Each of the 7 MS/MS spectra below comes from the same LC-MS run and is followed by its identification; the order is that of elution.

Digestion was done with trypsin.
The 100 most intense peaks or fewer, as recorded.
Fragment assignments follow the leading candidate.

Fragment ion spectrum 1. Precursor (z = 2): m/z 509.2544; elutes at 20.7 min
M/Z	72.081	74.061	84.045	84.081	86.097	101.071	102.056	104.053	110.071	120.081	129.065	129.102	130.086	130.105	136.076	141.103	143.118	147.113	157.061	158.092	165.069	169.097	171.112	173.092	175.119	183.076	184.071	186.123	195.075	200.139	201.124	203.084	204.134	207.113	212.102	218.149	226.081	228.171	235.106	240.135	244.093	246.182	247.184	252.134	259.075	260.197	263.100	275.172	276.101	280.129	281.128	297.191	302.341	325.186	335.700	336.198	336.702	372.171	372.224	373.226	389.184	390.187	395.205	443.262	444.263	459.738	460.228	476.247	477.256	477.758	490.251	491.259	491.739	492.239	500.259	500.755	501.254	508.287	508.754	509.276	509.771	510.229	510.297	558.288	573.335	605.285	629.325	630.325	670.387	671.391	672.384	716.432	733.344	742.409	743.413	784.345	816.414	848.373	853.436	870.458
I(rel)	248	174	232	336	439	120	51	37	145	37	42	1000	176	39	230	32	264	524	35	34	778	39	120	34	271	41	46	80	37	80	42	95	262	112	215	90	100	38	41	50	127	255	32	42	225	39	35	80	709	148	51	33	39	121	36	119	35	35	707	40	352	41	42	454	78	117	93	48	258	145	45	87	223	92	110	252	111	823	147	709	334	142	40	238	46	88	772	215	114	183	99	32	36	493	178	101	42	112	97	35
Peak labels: 147.113 y1 +K; 204.134 y2 +G; 275.172 y3 +A; 372.224 y4 +P; 443.262 y5 +A; 558.288 y6 +D; 629.325 y7 +A; 742.409 y8 +I; 276.101 b2 +M(+15.99)Q; 389.184 b3 +I; 129.102 y1-H2O; 130.086 y1-NH3; 186.123 y2-H2O; 853.436 y9-NH3; 212.102 b2-CH4SO; 259.075 b2-NH3; 325.186 b3-CH4SO; 477.256 parent-CH4SO²⁺; 240.135 int. APA; 84.045 Q-NH3 immonium; 84.081 K-NH3 immonium; 86.097 L/I immonium; 101.071 Q immonium; 104.053 M immonium; 130.105 y1-H2O iso1; 373.226 y4 iso1; 390.187 b3 iso1; 444.263 y5 iso1; 477.758 parent-CH4SO²⁺ iso1; 630.325 y7 iso1; 743.413 y8 iso1
Proposed peptide: M(+15.99)QIADAPAGK (99%)

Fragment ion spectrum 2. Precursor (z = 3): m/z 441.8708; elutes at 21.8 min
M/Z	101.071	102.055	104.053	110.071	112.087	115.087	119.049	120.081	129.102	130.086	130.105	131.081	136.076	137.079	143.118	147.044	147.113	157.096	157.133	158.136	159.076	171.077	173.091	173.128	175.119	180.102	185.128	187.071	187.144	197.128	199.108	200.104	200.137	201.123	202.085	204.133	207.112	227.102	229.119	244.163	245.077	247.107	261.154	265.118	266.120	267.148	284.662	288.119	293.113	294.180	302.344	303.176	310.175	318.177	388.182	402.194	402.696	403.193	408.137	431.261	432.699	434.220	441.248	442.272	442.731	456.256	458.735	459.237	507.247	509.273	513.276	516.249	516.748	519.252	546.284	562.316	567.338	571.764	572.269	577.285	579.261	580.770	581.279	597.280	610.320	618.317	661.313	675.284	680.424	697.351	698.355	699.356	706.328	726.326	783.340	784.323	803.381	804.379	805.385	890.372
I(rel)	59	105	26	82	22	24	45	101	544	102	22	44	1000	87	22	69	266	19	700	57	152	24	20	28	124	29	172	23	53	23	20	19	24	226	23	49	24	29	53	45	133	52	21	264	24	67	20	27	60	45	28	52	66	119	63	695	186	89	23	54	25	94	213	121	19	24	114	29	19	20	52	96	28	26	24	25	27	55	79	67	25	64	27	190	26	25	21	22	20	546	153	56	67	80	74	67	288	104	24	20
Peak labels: 147.113 y1 +K; 577.285 y4 +NC(+57.02)R; 706.328 y5 +E; 803.381 y6 +P; 402.194 y6²⁺; 458.735 y7²⁺ +L; 516.249 y8²⁺ +D; 580.770 y9²⁺ +E; 293.113 b2 +YE; 408.137 b3 +D; 129.102 y1-H2O; 130.086 y1-NH3; 507.247 y8-H2O²⁺; 571.764 y9-H2O²⁺; 265.118 a2; 102.055 E immonium; 112.087 R-NH3 immonium; 136.076 Y immonium; 130.105 y1-H2O iso1; 137.079 Y immonium iso1; 266.120 a2 iso1; 402.696 y6²⁺ iso1; 459.237 y7²⁺ iso1; 516.748 y8²⁺ iso1; 804.379 y6 iso1; 805.385 y6 iso2
Proposed peptide: YEDLPENC(+57.02)RK (99%)

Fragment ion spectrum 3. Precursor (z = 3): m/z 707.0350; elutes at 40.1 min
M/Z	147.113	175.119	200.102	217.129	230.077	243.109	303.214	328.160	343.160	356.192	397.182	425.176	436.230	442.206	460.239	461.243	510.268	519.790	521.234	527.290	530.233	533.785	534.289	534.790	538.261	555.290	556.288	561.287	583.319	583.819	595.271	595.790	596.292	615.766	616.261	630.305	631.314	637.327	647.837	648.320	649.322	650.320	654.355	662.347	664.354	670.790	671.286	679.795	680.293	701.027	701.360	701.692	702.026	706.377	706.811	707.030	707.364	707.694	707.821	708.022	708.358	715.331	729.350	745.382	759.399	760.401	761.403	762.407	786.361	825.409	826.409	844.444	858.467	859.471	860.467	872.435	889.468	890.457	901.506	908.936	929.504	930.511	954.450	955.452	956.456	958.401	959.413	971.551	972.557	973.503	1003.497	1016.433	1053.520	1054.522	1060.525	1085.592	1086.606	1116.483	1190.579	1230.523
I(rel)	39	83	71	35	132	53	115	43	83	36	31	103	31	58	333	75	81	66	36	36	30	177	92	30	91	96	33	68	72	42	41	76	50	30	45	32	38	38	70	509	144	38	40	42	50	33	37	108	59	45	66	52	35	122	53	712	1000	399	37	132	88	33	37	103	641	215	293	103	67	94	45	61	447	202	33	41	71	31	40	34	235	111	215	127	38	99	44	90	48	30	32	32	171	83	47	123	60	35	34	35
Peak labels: 175.119 y1 +R; 303.214 y2 +K; 662.347 y5 +ETE; 825.409 y6 +Y; 954.450 y7 +E; 1053.520 y8 +V; 1190.579 y9 +H; 595.790 y9²⁺; 631.314 y10²⁺ +A; 858.467 b8; 929.504 b9 +A; 533.785 b10²⁺ +H; 583.319 b11²⁺ +V; 647.837 b12²⁺ +E; 908.936 b16²⁺; 901.506 a9; 701.027 parent-H2O³⁺; 701.360 parent-NH3³⁺; 707.030 parent³⁺; 397.182 int. STAH; 534.289 b10²⁺ iso1; 534.790 b10²⁺ iso2; 583.819 b11²⁺ iso1; 596.292 y9²⁺ iso1; 701.692 parent-NH3³⁺ iso1; 702.026 parent-NH3³⁺ iso2; 707.364 parent³⁺ iso1; 707.694 parent³⁺ iso2; 826.409 y6 iso1; 859.471 b8 iso1; 930.511 b9 iso1; 955.452 y7 iso1; 956.456 y7 iso2; 1054.522 y8 iso1
Proposed peptide: ERGITISTAHVEYETEKR (90%)

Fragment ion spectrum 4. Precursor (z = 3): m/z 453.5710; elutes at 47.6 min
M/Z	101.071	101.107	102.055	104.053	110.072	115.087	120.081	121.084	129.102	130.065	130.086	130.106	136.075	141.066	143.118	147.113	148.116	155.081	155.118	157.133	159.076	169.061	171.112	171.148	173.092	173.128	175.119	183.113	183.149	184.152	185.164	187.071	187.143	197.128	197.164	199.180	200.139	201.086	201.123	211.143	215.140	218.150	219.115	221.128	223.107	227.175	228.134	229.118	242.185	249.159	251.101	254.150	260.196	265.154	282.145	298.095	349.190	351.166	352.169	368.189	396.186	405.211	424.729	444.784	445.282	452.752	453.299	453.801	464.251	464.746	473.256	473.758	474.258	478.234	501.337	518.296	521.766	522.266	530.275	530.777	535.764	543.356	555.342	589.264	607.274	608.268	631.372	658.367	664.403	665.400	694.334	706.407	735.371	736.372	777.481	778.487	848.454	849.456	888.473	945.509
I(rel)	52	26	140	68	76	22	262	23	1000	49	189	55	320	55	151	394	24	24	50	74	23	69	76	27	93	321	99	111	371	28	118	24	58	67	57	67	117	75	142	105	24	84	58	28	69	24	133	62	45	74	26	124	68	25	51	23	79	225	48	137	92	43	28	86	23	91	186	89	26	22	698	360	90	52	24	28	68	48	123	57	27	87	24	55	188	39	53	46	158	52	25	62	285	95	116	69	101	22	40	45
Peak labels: 147.113 y1 +K; 218.150 y2 +A; 349.190 y3 +M; 478.234 y4 +E; 607.274 y5 +E; 735.371 y6 +K; 368.189 y6²⁺; 848.454 y7 +I; 424.729 y7²⁺; 945.509 y8 +P; 473.256 y8²⁺; 530.275 y9²⁺ +N; 187.071 b2 +EG; 129.102 y1-H2O; 130.086 y1-NH3; 200.139 y2-H2O; 201.123 y2-NH3; 589.264 y5-H2O; 464.251 y8-H2O²⁺; 464.746 y8-NH3²⁺; 521.766 y9-NH3²⁺; 169.061 b2-H2O; 282.145 b3-H2O; 396.186 b4-H2O; 102.055 a1; 159.076 a2; 101.107 K immonium; 104.053 M immonium; 130.106 y1-H2O iso1; 148.116 y1 iso1; 473.758 y8²⁺ iso1; 474.258 y8²⁺ iso2; 522.266 y9-NH3²⁺ iso1; 530.777 y9²⁺ iso1; 736.372 y6 iso1; 849.456 y7 iso1
Proposed peptide: EGLNPIKEEMAK (99%)

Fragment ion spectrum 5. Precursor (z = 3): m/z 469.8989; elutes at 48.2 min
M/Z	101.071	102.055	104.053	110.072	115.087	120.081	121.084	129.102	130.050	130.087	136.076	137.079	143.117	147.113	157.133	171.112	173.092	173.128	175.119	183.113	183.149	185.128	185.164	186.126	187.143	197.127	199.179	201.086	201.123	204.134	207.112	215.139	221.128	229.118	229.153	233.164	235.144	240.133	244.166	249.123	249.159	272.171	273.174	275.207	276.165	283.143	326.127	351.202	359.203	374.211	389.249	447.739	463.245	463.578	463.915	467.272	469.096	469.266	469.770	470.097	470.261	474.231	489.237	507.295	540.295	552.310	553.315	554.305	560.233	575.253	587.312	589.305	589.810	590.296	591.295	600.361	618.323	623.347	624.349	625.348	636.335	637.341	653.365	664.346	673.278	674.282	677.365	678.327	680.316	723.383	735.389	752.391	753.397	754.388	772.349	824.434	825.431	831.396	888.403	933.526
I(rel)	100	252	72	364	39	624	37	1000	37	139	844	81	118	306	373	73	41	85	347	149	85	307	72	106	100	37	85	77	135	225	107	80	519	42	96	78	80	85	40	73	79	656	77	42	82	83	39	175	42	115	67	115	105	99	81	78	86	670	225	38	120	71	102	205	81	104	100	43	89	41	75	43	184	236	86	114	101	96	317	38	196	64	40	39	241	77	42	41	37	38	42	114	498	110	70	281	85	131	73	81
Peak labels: 147.113 y1 +K; 204.134 y2 +G; 351.202 y3 +F; 507.295 y5 +GV; 636.335 y6 +E; 673.278 b6; 772.349 b7 +V; 129.102 y1-H2O; 130.087 y1-NH3; 618.323 y6-H2O; 359.203 y7-H2O²⁺; 102.055 E immonium; 120.081 F immonium; 121.084 F immonium iso1; 637.341 y6 iso1; 674.282 b6 iso1
Proposed peptide: KNEGDEVEGVFGK (98%)

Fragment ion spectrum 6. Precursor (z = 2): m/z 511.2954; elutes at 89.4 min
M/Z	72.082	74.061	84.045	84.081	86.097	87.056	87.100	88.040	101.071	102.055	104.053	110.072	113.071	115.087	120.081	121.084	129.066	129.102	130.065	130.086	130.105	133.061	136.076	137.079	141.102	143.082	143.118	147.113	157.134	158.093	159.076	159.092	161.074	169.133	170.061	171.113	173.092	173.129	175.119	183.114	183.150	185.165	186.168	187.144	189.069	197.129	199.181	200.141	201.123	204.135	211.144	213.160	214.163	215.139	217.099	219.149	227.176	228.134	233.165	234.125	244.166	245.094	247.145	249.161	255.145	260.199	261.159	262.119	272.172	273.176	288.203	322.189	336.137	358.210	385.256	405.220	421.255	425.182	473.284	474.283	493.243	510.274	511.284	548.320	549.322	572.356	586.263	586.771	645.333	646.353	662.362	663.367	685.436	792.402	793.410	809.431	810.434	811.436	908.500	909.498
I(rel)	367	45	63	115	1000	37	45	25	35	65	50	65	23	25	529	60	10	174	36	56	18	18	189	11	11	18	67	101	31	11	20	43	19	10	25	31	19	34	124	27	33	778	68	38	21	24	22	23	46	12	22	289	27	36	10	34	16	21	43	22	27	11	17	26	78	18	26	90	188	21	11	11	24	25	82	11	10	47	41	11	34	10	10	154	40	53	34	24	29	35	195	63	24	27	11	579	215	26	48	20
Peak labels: 175.119 y1 +R; 272.172 y2 +P; 385.256 y3 +L; 548.320 y4 +Y; 662.362 y5 +N; 809.431 y6 +F; 405.220 y6²⁺; 908.500 y7 +V; 213.160 b2 +LV; 158.093 y1-NH3; 255.145 y2-NH3; 645.333 y5-NH3; 792.402 y6-NH3; 185.165 a2; 183.150 int. LP-CO; 211.144 int. LP; 219.149 int. VF-CO; 234.125 int. FN-CO; 247.145 int. VF; 262.119 int. FN; 425.182 int. FNY; 72.082 V immonium; 86.097 L/I immonium; 87.056 N immonium; 120.081 F immonium; 136.076 Y immonium; 87.100 L/I immonium iso1; 121.084 F immonium iso1; 137.079 Y immonium iso1; 186.168 a2 iso1; 214.163 b2 iso1; 273.176 y2 iso1; 549.322 y4 iso1; 663.367 y5 iso1; 793.410 y6-NH3 iso1; 810.434 y6 iso1; 811.436 y6 iso2; 909.498 y7 iso1
Proposed peptide: LVFNYLPR (99%)

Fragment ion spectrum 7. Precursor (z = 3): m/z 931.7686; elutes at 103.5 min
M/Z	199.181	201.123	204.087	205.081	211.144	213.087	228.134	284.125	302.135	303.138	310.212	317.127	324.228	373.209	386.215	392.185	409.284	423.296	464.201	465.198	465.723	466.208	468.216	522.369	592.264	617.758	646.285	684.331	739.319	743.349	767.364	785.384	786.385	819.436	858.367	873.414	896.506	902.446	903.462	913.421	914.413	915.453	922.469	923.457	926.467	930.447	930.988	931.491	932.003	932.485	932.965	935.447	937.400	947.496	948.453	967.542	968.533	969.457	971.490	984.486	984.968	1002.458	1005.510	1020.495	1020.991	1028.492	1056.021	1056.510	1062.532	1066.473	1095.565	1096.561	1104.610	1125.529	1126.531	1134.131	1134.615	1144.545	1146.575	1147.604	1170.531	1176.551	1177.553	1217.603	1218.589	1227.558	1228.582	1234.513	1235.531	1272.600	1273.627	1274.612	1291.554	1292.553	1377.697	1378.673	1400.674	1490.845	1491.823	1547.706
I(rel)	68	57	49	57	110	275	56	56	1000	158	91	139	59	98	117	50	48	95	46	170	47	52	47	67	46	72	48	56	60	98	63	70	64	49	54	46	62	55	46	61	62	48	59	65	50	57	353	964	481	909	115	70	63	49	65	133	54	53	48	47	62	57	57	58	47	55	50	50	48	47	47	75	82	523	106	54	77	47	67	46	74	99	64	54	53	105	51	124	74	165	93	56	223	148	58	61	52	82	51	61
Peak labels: 937.400 y8; 1234.513 y11 +PAE; 617.758 y11²⁺; 1291.554 y12 +G; 646.285 y12²⁺; 684.331 b7; 785.384 b8 +T; 948.453 b9 +Y; 1176.551 b11 +LD; 1170.531 y11-CH4SO; 1227.558 y12-CH4SO; 858.367 y16-NH3²⁺; 914.413 y17-H2O²⁺; 468.216 b4-NH3; 767.364 b8-H2O; 786.385 b8 iso1; 1177.553 b11 iso1; 1292.553 y12 iso1
Proposed peptide: QQLDAGATYLDVNIGPAENDGEDLM(+15.99)K (90%)